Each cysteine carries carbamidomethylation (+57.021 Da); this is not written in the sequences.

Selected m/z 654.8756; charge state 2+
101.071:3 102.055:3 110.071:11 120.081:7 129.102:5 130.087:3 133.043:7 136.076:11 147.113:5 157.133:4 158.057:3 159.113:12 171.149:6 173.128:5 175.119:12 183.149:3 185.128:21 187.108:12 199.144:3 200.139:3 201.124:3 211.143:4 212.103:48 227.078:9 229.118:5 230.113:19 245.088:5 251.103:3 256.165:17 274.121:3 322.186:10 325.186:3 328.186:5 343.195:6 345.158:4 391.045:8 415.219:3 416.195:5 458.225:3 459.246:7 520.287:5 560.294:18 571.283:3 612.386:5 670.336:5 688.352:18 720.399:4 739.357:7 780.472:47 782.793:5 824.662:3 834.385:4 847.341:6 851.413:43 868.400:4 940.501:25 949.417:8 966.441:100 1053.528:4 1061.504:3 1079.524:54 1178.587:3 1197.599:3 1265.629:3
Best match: LAALCPAPVLQR [99%]
Modified residues: only the fixed ones
Chemical formula: C58H101N17O15S
Bonds covered: 6 of 11
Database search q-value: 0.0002
Source protein: Cullin-associated NEDD8-dissociated protein 2 (Cand2, Q9R0L4)
Protein positions: 1172-1183
Observed mass: 1307.737 Da
Order not fixed by the main ion series: L1-A2, P6-A7, P8-Q11
What each peak is:
101.071 immonium Q
133.043 immonium C(cam)
157.133 a2
175.119 y1
185.128 b2
256.165 b3
612.386 y5
780.472 y7
940.501 y8

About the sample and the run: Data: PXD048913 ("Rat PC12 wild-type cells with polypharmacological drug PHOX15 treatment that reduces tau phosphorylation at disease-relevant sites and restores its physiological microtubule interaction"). Sample species: Rattus norvegicus. The protease here was trypsin. The mass spectrometer used for acquisition was Q Exactive.